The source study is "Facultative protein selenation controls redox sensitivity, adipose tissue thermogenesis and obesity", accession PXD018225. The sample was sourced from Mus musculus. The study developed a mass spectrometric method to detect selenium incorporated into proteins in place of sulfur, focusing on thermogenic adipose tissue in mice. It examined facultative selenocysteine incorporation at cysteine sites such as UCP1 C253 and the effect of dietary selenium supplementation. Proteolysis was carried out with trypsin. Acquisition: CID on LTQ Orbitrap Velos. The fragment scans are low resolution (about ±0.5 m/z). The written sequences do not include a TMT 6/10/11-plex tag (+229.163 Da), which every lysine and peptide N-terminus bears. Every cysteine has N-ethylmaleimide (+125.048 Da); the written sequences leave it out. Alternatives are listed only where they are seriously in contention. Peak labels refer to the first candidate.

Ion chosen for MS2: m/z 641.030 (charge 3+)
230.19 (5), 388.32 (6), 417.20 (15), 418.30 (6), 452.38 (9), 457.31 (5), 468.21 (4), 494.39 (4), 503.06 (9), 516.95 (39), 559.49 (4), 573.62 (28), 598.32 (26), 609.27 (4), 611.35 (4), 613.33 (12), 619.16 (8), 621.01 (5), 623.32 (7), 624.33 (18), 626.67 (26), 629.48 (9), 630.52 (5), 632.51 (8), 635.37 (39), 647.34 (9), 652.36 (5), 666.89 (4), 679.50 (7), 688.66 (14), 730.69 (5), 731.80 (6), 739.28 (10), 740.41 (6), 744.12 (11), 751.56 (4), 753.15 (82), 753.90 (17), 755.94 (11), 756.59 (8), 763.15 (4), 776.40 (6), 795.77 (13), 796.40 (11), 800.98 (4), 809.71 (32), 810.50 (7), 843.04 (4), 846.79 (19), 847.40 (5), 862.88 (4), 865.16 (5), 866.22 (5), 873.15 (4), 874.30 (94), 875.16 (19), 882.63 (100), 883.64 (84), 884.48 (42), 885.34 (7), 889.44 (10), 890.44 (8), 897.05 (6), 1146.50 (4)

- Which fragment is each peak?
  417.20 = y3; 647.34 = y5; 776.40 = y6; 889.44 = y7; 1146.50 = y9; 795.77 = y11++; 388.32 = b3++; 452.38 = b4++; 516.95 = b5++; 688.66 = b8++; 753.15 = b9++; 809.71 = b10++; 874.30 = b11++; 573.62 = b6++ or y9++; 744.12 = b9-H2O++ or y10-NH3++; 635.37 = p-H2O+++

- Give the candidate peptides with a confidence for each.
  TSKQELETELER
Conf.: 0.99

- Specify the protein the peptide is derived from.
  Golgin subfamily A member 5 (Golga5, Q9QYE6), residues 524 to 535.

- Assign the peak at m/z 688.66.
  You are looking at b8++ at m/z 688.66, which corresponds to the first 8 residues (TSKQELET), charge 2+.